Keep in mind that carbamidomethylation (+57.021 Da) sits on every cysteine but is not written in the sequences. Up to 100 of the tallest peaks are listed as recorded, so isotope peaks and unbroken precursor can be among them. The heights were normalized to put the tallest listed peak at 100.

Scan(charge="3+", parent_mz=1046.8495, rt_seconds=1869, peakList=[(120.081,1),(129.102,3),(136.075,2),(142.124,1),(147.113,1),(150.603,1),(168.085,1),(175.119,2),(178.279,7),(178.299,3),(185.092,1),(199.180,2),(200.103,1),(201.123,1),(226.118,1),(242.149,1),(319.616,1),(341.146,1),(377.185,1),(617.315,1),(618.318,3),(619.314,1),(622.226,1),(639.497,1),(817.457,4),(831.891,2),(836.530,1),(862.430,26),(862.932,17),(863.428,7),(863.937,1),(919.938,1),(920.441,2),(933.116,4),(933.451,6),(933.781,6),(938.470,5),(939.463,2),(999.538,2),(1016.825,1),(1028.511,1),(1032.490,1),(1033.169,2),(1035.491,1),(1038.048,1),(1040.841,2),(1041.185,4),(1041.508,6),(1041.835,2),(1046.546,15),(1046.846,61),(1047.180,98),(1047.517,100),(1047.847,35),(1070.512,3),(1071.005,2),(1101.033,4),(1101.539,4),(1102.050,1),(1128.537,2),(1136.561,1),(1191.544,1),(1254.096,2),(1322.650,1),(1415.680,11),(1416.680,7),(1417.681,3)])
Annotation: 120.081 immonium F, 175.119 y1, 199.180 a2, 242.149 internal LQ, 862.430 y15++, 862.932 y15++ iso1, 863.428 y15++ iso2, 863.937 y15++ iso3, 919.938 y16++, 920.441 y9-H2O, 933.116 y24+++, 933.451 y24+++ iso1, 933.781 y24+++ iso2, 938.470 y9, 999.538 b8, 1035.491 y10-H2O, 1040.841 prec-H2O+++, 1041.185 prec-NH3+++, 1046.846 prec+++, 1047.180 prec+++ iso1, 1047.517 prec+++ iso2, 1047.847 prec+++ iso3, 1070.512 y19++, 1071.005 y19++ iso1, 1101.033 b18++, 1101.539 b18++ iso1, 1102.050 b18++ iso2, 1136.561 b19++, 1254.096 y22-NH3++, 1415.680 b12, 1416.680 b12 iso1, 1417.681 b12 iso2
Assignment: LIDCILRDTAEDLRLQCDAVNSAFSSR (prob. 60%) / another sequence or form (prob. 40%)
Measured neutral mass: 3137.527 Da

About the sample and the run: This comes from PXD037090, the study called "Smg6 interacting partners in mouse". Species: Mus musculus. Recorded for this sample: material: chromatoid body from testis; genotype: control (Smg6 floxed, Ngn3-Cre negative); extract: DDX4 immunoprecipitation (chromatoid body isolation). Enzyme: trypsin. The instrument in this experiment was LTQ Orbitrap Elite; ions were fragmented by HCD.